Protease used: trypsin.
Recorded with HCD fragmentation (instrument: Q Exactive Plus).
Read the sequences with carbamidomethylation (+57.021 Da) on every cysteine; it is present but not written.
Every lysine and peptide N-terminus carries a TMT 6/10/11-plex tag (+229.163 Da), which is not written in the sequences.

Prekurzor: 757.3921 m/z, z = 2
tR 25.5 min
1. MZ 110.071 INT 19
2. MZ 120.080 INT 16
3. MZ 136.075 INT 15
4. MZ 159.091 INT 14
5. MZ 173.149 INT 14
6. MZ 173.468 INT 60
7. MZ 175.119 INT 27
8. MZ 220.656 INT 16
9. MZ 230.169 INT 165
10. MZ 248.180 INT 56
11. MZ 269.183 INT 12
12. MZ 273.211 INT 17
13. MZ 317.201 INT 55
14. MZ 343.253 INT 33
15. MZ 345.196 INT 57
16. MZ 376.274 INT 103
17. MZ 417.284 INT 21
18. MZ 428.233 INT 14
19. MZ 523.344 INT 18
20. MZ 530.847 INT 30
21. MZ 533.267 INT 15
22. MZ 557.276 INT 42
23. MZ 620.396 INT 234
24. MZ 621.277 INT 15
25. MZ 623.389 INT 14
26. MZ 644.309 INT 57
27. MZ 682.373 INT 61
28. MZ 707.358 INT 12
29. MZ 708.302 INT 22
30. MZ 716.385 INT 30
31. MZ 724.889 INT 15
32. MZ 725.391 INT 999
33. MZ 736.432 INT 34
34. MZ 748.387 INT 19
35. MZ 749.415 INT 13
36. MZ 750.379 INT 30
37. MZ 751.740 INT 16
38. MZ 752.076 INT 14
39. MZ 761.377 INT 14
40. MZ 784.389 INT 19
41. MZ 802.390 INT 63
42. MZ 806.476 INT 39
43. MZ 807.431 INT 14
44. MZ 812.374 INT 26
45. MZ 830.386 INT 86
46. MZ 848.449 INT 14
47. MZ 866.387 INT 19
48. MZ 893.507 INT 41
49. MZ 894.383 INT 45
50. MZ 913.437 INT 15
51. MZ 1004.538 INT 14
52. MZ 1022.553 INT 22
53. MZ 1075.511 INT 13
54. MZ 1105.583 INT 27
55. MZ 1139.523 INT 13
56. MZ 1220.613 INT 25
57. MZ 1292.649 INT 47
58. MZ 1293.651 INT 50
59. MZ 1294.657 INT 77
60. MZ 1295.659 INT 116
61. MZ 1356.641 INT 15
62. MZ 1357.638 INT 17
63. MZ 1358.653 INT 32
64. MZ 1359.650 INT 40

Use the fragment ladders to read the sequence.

Precursor (2+) at m/z 757.3921: neutral mass 1512.770 Da.

y ions, from the C-terminus, starting at water plus a proton (19.018):
y1 376.274: +357.256 = K(+229.16)
y2 523.344: +147.070 = F
y3 620.396: +97.052 = P
y4 806.476: +186.080 = W
y5 893.507: +87.031 = S
y6 1022.553: +129.046 = E
Remaining mass between the last y ion and MH+: 491.22 = a gap (could be D + M(+15.99), or M + M, after taking off the terminal +229.16, in either order)

Starting from a proton (1.007), the b series reads from the N-terminus:
b1 345.196: +344.189 = D with the terminal +229.16
b3 621.277: +276.081 = a gap (could be E + M(+15.99), in either order)
b4 708.302: +87.025 = S
b5 894.383: +186.081 = W
Between the last b ion and the whole peptide (MH+ - H2O): 601.38 = a gap that this step does not resolve

Between the cleavages of b 345.196 and y 1022.553, by the precursor mass: 147.04 = M(+15.99)

It matches DM[Oxidation]ESWPFK, which is 1512.769 Da by calculation.

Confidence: near certain
Peak annotations: immonium F 120.080; immonium W 159.091; whole tag 230.169; a1 317.201; b1 345.196; y1 376.274; b2-CH4SO 428.233; y2 523.344; b3-CH4SO 557.276; y3 620.396; b3 621.277; b4-CH4SO 644.309; b4 708.302; prec-CH4SO^2 725.391; prec-H2O^2 748.387; y4 806.476; b5-CH4SO 830.386; a5 866.387; y5 893.507; b5 894.383; y6-H2O 1004.538; y6 1022.553; y7-CH4SO 1105.583